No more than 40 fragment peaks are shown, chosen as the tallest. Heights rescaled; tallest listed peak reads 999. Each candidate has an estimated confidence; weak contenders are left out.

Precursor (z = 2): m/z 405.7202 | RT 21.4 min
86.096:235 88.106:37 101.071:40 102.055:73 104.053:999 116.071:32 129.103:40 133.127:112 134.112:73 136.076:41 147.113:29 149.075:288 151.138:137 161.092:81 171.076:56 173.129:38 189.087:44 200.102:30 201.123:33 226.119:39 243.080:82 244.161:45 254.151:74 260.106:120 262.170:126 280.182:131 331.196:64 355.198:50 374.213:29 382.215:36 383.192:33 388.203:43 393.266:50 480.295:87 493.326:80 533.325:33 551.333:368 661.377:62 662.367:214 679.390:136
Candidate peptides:
* MQASIEK[Label:2H(4)] | 0.99
Modified residues: a SILAC label on K7 | Molecular formula: C33H55[2H]4N9O12S | Calculated mass: 809.4255 Da | Matched intensity: 75% | Bonds covered: 6 of 6 | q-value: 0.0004 | Species: Homo sapiens | Observed mass: 809.426 Da | Order taken from the database: none
Annotated peaks: 86.096 imm(L/I) | 101.071 imm(Q) | 102.055 imm(E) | 104.053 imm(M) | 133.127 y1-18 | 134.112 y1-17 | 151.138 y1 | 173.129 SI-28 internal | 200.102 QA internal | 201.123 SI internal | 243.080 b2-17 | 260.106 b2 | 262.170 y2-18 | 280.182 y2 | 331.196 y6-18^2 | 393.266 y3 | 480.295 y4 | 533.325 y5-18 | 551.333 y5 | 661.377 y6-18 | 662.367 y6-17 | 679.390 y6

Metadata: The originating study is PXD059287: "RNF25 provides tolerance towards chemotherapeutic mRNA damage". The sample was obtained from Homo sapiens. Digestion of the proteins employed trypsin. Spectra were recorded on Q Exactive Plus using HCD fragmentation.